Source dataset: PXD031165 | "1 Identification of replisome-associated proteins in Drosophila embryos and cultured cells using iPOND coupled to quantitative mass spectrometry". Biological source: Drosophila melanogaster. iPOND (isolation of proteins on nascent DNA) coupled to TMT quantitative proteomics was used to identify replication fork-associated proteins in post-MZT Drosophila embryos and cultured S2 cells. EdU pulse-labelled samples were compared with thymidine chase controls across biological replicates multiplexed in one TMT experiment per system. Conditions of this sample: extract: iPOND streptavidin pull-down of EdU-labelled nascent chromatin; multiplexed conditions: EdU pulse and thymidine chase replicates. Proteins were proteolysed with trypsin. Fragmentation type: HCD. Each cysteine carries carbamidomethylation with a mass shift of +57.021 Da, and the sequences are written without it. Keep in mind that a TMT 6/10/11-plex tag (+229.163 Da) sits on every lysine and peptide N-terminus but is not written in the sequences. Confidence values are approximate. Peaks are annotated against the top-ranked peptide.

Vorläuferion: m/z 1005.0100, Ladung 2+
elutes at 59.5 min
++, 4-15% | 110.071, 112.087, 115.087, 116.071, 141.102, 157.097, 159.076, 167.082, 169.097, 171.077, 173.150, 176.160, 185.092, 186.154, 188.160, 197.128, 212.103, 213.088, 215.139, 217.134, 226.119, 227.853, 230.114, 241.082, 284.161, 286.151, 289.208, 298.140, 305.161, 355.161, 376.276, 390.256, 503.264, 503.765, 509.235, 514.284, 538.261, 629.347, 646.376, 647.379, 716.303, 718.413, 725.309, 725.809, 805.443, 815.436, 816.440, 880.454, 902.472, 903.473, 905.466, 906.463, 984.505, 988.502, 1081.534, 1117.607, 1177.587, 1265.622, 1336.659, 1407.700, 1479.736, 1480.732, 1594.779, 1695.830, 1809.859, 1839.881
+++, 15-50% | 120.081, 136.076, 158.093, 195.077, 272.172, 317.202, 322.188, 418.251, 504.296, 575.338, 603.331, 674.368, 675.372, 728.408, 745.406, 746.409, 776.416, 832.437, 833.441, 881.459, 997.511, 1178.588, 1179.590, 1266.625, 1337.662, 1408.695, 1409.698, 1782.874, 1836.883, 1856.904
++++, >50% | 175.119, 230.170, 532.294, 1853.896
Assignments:
175.12: y1
322.19: y2
538.26: y4
880.45: y8
1177.59: y11
317.20: b1
418.25: b2
532.29: b3
603.33: b4
674.37: b5
745.41: b6
832.44: b7
158.09: y1-NH3
305.16: y2-NH3
514.28: b3-H2O
289.21: a1
390.26: a2
504.30: a3
575.34: a4
646.38: a5
212.10: AAS-H2O internal
230.11: AAS internal
298.14: PAE internal
355.16: PAEG internal
112.09: R-NH3 immonium
120.08: F immonium
230.17: whole tag
Call: STNAAASPAEGATISEFR (prob. 0.99)
PTMs: only the fixed ones | Calculated mass: 2008.0064 Da | Precursor mass error: -0.5 ppm | Intensity explained: 42% | Bond coverage: 11 of 17 | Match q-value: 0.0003 | Source protein: Small ribosomal subunit protein mS29 (mRpS29, Q9W253) | Organism: Drosophila melanogaster | Peptide ends: one end was not made by the enzyme